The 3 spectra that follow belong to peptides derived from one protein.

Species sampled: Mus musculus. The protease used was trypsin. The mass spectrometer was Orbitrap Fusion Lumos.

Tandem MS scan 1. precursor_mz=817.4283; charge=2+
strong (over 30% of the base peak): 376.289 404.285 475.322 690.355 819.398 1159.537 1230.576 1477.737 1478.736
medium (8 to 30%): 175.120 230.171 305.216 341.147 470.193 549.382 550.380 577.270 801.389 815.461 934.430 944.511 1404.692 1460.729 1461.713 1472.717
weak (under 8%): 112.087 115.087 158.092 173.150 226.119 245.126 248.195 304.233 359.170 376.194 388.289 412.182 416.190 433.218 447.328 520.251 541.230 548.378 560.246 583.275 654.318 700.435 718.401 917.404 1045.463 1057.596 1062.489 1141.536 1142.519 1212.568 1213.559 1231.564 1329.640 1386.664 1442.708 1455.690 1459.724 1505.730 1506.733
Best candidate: (+304.21)-VAPQDELGSGGGSR 0.99
Marked peaks:
112.087,imm R-NH3
158.092,y1-NH3
175.120,y1
226.119,int. PQ
245.126,y2-NH3
305.216,intact tag
341.147,int. PQD
359.170,y4-NH3
376.194,y4
376.289,a1
404.285,b1
412.182,int. APQD
416.190,y5-NH3
433.218,y5
447.328,a2
470.193,int. PQDE
475.322,b2
520.251,y6
560.246,y7-NH3
577.270,y7
583.275,int. PQDEL
690.355,y8
700.435,b4
801.389,y9-H2O
815.461,b5
819.398,y9
917.404,y10-NH3
934.430,y10
944.511,b6
1045.463,y11-NH3
1057.596,b7
1062.489,y11
1141.536,y12-H2O
1142.519,y12-NH3
1159.537,y12
1212.568,y13-H2O
1213.559,y13-NH3
1230.576,y13
1442.708,b13-NH3

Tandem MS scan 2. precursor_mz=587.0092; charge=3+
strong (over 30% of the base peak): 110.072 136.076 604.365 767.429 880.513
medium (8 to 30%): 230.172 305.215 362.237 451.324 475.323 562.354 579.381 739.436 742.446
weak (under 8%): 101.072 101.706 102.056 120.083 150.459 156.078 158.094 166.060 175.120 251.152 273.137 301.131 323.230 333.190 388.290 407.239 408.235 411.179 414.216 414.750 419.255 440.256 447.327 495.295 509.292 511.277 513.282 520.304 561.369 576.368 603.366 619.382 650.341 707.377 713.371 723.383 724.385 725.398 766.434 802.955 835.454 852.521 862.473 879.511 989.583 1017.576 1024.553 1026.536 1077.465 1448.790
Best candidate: (+304.21)-GIEYLHYQK(+304.21) 0.99
Marked peaks:
101.072,imm Q
102.056,imm E
110.072,imm H
136.076,imm Y
251.152,int. LH
273.137,int. HY-CO
301.131,int. HY
305.215,intact tag
362.237,b1
414.216,int. YLH
440.256,y4^2
447.327,a2
451.324,y1
475.323,b2
509.292,b6^2
561.369,y2-H2O
562.354,y2-NH3
576.368,a3
579.381,y2
604.365,b3
739.436,a4
742.446,y3
767.429,b4
852.521,a5
862.473,y4-NH3
879.511,y4
880.513,b5
989.583,a6
1017.576,b6

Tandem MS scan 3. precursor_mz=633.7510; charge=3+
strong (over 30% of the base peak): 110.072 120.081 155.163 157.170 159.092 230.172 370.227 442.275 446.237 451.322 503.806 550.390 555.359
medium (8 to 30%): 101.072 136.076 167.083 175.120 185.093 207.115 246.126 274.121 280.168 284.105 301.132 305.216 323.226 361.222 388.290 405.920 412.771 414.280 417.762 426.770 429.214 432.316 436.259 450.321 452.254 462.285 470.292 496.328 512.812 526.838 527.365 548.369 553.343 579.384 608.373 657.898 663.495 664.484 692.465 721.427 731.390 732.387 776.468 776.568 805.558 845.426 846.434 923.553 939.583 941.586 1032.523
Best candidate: (+304.21)-HIPSLATVILVK(+304.21) 0.99
Marked peaks:
110.072,imm H
167.083,int. PS-H2O
185.093,int. PS
305.216,intact tag
361.222,b4-H2O^2
370.227,b4^2
414.280,a1
417.762,b5-H2O^2
426.770,b5^2
442.275,b1
451.322,y1
462.285,b6^2
503.806,b7-H2O^2
512.812,b7^2
527.365,a2
550.390,y2
553.343,b8-H2O^2
555.359,b2
721.427,b4-H2O
776.568,y4

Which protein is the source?
Calcium/calmodulin-dependent protein kinase kinase 2 (Camkk2, Q8C078).

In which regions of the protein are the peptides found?
VAPQDELGSGGGSR (14-27), GIEYLHYQK (299-307), HIPSLATVILVK (477-488).

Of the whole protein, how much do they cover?
35 of 588 residues covered (6%).